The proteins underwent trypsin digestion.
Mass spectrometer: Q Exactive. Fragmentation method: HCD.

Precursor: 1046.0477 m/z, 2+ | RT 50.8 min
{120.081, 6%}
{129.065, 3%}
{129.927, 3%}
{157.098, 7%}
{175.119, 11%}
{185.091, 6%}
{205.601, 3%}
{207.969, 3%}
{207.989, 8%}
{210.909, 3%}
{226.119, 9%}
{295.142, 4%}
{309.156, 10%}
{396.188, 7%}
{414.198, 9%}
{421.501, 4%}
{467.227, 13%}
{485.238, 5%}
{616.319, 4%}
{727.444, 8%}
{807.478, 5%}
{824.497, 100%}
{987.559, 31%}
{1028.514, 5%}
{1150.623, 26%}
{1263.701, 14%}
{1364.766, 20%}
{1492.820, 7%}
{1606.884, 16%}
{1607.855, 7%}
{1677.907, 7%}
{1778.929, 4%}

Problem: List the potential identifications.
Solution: {"SPQTANQTLYYPPALTGLR": "99%"}

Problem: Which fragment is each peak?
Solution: a2 157.10, y1 175.12, b2 185.09, internal PQ 226.12, b3-18 295.14, b4-18 396.19, b4 414.20, b5-18 467.23, b5 485.24, y7 727.44, y8-17 807.48, y8 824.50, y9 987.56, y10 1150.62, y11 1263.70, y12 1364.77, y13 1492.82, y14 1606.88, y15 1677.91, y16 1778.93